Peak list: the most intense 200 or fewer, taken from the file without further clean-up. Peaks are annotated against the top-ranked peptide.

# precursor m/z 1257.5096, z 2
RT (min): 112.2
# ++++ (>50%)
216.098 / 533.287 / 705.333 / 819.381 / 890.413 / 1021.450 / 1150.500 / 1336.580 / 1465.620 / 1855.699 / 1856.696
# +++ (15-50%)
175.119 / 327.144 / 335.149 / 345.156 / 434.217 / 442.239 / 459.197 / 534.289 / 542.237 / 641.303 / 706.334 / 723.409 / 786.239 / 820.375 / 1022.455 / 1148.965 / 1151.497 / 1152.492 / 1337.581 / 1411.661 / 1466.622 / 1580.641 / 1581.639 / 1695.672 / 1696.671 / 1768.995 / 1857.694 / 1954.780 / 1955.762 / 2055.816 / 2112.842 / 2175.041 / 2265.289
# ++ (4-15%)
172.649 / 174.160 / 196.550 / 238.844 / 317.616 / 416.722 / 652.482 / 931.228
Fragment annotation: 175.119 -> y1; 335.149 -> y2; 434.217 -> y3; 533.287 -> y4; 705.333 -> y6; 819.381 -> y7; 890.413 -> y8; 1021.450 -> y9; 1150.500 -> y10; 1336.580 -> y11; 1465.620 -> y12; 1580.641 -> y13; 1695.672 -> y14; 1855.699 -> y15; 1954.780 -> y16; 2055.816 -> y17; 2112.842 -> y18; 216.098 -> b2; 459.197 -> b4; 542.237 -> b5-H2O; 641.303 -> b6-H2O; 327.144 -> WGT-H2O internal; 345.156 -> WGT internal; 534.289 -> y4 isotope; 706.334 -> y6 isotope; 1022.455 -> y9 isotope; 1151.497 -> y10 isotope; 1152.492 -> y10 2nd isotope; 1337.581 -> y11 isotope; 1466.622 -> y12 isotope; 1581.639 -> y13 isotope; 1696.671 -> y14 isotope; 1856.696 -> y15 isotope; 1857.694 -> y15 2nd isotope
Candidate peptides:
#1 SQWGTVC(cam)DDEWEMANGDVVC(cam)R [0.99]
Elemental formula: C103H152N30O38S3 | Monoisotopic mass: 2513.0046 Da | Error: +0.0 ppm | Intensity explained: 82% | Organism: Sparus aurata | Measured neutral mass: 2513.005 Da

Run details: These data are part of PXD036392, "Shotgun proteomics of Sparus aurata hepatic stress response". The sample is from Sparus aurata. Sample conditions: material: liver; trial: net handling; time: 45 days. Enzyme used for proteolysis: trypsin. Measured on Q Exactive.